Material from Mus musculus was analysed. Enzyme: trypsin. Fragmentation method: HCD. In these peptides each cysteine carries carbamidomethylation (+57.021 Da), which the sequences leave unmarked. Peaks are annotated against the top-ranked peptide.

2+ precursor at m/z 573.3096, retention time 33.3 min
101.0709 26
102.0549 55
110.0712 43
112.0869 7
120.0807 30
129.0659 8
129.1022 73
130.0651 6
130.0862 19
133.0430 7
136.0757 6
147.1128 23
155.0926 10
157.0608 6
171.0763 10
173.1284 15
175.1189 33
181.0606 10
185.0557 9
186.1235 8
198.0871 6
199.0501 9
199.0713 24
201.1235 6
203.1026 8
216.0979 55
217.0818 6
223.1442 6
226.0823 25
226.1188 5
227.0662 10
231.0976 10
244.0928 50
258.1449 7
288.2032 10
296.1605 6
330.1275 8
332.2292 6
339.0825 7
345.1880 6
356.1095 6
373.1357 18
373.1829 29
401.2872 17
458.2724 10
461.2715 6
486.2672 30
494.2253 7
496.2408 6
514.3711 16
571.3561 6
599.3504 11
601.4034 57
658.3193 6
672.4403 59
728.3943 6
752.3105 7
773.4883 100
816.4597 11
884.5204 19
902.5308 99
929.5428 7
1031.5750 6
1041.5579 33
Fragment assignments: [(773.4883, "y7"), (902.5308, "y8"), (672.4403, "y6"), (601.4034, "y5"), (102.0549, "imm. E"), (216.0979, "a2"), (244.0928, "b2"), (175.1189, "y1"), (226.0823, "b2-H2O"), (884.5204, "y8-H2O"), (373.1357, "b3"), (401.2872, "y3"), (514.3711, "y4"), (173.1284, "internal SL-CO"), (231.0976, "internal ET"), (227.0662, "b2-NH3"), (288.2032, "y2"), (203.1026, "internal ET-CO"), (112.0869, "imm. R-NH3"), (356.1095, "b3-NH3"), (201.1235, "internal SL"), (1031.5750, "y9")]
Peptide call: NEETASLLLR (confidence 99%)
Chemical formula: C48H84N14O18
Calculated monoisotopic mass: 1144.6088 Da
Matched intensity: 55%
Bond coverage: 9 of 9
Residues the ladder does not order: none